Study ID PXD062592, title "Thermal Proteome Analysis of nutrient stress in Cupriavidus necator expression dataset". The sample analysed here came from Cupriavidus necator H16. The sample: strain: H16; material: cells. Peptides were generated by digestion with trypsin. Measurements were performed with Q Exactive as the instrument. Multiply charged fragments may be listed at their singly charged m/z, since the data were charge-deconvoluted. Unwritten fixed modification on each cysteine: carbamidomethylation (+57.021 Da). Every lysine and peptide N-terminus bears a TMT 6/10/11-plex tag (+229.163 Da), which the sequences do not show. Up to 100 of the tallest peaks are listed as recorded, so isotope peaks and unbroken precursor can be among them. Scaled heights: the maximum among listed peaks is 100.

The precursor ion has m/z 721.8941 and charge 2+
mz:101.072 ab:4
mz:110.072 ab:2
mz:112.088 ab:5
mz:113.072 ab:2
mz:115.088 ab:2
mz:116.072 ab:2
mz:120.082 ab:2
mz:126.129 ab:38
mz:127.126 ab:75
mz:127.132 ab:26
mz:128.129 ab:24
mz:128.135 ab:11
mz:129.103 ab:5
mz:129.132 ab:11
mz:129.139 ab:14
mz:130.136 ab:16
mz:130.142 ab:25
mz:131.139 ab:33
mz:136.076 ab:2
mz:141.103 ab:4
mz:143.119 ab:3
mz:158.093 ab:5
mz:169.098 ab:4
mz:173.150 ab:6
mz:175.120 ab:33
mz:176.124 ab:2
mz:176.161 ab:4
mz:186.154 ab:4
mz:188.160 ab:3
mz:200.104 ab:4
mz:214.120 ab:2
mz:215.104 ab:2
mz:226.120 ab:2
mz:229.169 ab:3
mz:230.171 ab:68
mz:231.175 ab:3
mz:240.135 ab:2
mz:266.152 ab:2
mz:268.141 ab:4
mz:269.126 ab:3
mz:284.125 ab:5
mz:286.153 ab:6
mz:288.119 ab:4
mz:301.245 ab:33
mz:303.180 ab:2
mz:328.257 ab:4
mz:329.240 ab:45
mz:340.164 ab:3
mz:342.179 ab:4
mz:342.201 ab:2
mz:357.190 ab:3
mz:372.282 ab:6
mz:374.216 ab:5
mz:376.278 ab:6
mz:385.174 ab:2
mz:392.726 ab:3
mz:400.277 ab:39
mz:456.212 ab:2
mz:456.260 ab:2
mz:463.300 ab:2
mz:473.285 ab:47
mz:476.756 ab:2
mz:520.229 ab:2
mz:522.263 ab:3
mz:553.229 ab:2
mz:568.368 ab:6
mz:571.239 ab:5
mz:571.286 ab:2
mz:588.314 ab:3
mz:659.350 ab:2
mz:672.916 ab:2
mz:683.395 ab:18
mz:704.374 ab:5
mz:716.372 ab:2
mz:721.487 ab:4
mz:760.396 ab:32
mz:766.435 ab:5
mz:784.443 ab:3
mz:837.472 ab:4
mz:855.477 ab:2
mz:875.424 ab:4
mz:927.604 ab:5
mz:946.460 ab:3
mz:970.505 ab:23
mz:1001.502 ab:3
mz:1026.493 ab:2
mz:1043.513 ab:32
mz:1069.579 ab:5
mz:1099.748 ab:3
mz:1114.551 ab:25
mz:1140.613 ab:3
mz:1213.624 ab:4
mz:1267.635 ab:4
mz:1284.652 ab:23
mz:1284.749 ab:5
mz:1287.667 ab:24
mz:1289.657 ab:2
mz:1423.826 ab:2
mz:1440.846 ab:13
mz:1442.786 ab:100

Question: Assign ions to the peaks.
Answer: {"175.120": "y1", "303.180": "y2", "374.216": "y3", "473.285": "y4", "588.314": "y5", "659.350": "y6", "760.396": "y7", "875.424": "y8", "946.460": "y9", "1043.513": "y10", "522.263": "y10++", "1114.551": "y11", "329.240": "b1", "400.277": "b2", "568.368": "b4", "683.395": "b5", "784.443": "b6", "855.477": "b7", "970.505": "b8", "1069.579": "b9", "1140.613": "b10", "158.093": "y1-NH3", "286.153": "y2-NH3", "357.190": "y3-NH3", "456.260": "y4-NH3", "571.286": "y5-NH3", "1026.493": "y10-NH3", "766.435": "b6-H2O", "837.472": "b7-H2O", "301.245": "a1", "372.282": "a2", "1442.786": "p", "141.103": "internal AP-CO", "169.098": "internal AP", "200.104": "internal AQ", "215.104": "internal DV", "240.135": "internal APA", "284.125": "internal PAD", "288.119": "internal ADT", "385.174": "internal PADT", "456.212": "internal PADTA", "571.239": "internal PADTAD", "101.072": "immonium Q", "112.088": "immonium R-NH3", "230.171": "cleaved tag", "126.129": "reporter", "127.126": "reporter", "127.132": "reporter", "128.129": "reporter", "128.135": "reporter", "129.132": "reporter", "129.139": "reporter", "130.136": "reporter", "130.142": "reporter", "131.139": "reporter", "176.124": "y1 isotope", "231.175": "cleaved tag isotope"}

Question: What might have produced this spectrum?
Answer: VAPADTADVAQR
Confidence: 99%

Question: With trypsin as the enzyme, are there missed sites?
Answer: Zero missed sites.

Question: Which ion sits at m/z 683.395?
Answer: m/z 683.395: b5, the first 5 residues (VAPAD), charge 1+.

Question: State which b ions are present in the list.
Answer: b1, b2, b4, b5, b6, b7, b8, b9 and b10.

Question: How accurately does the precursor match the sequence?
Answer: That is an error of +0.6 ppm, since the calculated m/z is 721.8937.